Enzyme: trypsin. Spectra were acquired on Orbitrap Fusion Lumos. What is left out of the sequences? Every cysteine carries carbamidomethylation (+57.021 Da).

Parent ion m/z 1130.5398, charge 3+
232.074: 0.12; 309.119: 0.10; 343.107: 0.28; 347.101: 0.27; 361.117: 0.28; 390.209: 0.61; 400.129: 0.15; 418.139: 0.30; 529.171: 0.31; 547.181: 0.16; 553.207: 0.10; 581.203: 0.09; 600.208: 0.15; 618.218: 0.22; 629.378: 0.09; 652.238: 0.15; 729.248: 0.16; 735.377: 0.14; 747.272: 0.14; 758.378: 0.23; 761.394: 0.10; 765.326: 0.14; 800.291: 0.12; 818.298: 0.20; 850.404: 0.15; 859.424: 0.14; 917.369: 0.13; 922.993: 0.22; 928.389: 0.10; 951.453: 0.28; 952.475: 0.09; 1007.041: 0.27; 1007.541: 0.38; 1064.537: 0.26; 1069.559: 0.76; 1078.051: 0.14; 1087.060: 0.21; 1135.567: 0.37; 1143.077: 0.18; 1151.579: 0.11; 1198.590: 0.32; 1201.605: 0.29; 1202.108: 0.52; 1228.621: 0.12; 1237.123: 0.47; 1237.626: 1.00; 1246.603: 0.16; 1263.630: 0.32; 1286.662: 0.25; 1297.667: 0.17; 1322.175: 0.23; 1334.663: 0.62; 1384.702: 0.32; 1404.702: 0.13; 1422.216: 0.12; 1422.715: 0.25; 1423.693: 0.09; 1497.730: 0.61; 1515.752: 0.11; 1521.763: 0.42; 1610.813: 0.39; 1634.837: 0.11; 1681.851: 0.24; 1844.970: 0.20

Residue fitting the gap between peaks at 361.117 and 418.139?
Gap: 57.022 | Match: glycine (G) | Residue mass: 57.021

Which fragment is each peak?
y4+ at 390.209, y8+ at 758.378, y9+ +T at 859.424, y11+ +PL at 1069.559, y12+ +E at 1198.590, y13+ +V at 1297.667, y14+ +S at 1384.702, y15+ +H at 1521.763, y15++ at 761.394, y16+ +I at 1634.837, y18+ +PL at 1844.970, y18++ at 922.993, y20++ +PA at 1007.041, y21++ +C at 1087.060, y23++ +TQ at 1201.605, y24++ +A at 1237.123, y25++ +V at 1286.662, y26++ +A at 1322.175, y28++ +AE at 1422.216, b3+ +EAC at 361.117, b4+ +G at 418.139, b5+ +E at 547.181, b6+ +A at 618.218, b8+ +EA at 818.298, b9+ +V at 917.369, y21-H2O++ at 1078.051, y24-NH3++ at 1228.621, b3-H2O+ at 343.107, b4-H2O+ at 400.129, b5-H2O+ at 529.171, b6-H2O+ at 600.208, b7-H2O+ at 729.248, b8-H2O+ at 800.291, AC internal at 232.074, CGE internal at 347.101, PAPLIH internal at 629.378, y20++ isotope at 1007.541, y23++ isotope at 1202.108, y24++ isotope at 1237.626, y28++ isotope at 1422.715

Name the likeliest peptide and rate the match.
EACGEAEAVATQCPAPLIHSVEPLTGPVDGGTR
Probability: 99%

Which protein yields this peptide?
Plexin-B1 (PLXNB1, O43157), residues 1055 to 1087.

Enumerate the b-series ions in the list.
b3, b4, b5, b6, b8 and b9.